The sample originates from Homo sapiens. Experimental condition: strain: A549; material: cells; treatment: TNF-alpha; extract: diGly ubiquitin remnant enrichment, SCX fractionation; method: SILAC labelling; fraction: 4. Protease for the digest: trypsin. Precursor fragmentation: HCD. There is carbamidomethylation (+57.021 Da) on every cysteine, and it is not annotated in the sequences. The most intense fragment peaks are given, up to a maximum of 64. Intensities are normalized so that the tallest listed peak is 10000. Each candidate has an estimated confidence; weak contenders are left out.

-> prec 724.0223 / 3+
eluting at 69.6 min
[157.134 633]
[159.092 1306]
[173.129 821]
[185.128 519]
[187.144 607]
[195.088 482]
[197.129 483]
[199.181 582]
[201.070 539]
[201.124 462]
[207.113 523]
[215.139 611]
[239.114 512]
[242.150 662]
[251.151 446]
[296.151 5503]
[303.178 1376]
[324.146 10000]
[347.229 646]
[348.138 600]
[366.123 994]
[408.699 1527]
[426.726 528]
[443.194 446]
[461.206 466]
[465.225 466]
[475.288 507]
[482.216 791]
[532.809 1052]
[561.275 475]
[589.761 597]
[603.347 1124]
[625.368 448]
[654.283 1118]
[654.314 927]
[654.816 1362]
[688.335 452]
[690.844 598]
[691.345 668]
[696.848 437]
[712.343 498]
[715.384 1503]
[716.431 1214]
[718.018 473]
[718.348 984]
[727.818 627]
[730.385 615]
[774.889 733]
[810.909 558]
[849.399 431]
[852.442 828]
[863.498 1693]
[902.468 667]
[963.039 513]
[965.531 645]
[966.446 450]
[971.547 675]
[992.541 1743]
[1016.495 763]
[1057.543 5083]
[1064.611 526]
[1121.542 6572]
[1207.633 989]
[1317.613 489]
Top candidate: HWHLNQM(+15.99)SQEFLQQSLK
Conf.: near certain
Error: +1.2 ppm; Intensity explained: 48%; Protein match: GPI-N-acetylgalactosamine transferase PGAP4 (PGAP4, Q9BRR3); Protein positions: 55-71; Organism: Homo sapiens; Observed mass: 2169.045 Da; Stretches of unproven order: H1-W2, L4-N5, S8-Q9, S15-K17
Assignments: Imm-W = 159.092 | internal SL-CO = 173.129 | internal SL = 201.124 | internal LQ = 242.150 | internal HL = 251.151 | a2 = 296.151 | b2 = 324.146 | y3 = 347.229 | b6^2 = 408.699 | b3-H2O = 443.194 | b3 = 461.206 | y4 = 475.288 | b7^2 = 482.216 | b9^2 = 589.761 | y5 = 603.347 | b10^2 = 654.283 | b5 = 688.335 | y6 = 716.431 | parent-H2O^3 = 718.018 | parent-NH3^3 = 718.348 | b11^2 = 727.818 | y7 = 863.498 | y8 = 992.541 | y10 = 1207.633